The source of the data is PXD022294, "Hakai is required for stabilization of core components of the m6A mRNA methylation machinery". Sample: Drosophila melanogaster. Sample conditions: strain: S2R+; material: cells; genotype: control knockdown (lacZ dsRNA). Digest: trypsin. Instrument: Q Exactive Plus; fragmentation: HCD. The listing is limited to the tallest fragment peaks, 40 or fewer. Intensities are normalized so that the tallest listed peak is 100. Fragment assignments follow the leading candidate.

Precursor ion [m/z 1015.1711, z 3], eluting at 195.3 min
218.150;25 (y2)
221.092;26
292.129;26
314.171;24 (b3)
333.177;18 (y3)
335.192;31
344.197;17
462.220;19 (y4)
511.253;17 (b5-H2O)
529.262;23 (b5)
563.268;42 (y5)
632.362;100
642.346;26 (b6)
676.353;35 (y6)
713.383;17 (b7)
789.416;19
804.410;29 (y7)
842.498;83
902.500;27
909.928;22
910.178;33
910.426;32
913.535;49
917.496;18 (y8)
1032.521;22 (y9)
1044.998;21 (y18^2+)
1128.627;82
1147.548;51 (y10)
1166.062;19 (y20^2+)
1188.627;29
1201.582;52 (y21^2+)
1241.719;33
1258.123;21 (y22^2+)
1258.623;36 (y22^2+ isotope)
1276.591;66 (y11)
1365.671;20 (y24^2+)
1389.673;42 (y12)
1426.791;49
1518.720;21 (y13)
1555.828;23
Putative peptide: ALESQLAELKAQNEELEDDLQLTEDAK
ID confidence: 0.99
Other candidates: nothing close
Modified residues: none | Precursor mass error: +1.1 ppm | Intensity explained: 49% | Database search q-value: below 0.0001 | Residues the ladder does not order: A1-E3, S4-Q5, E8-L9, K10-E14, A26-K27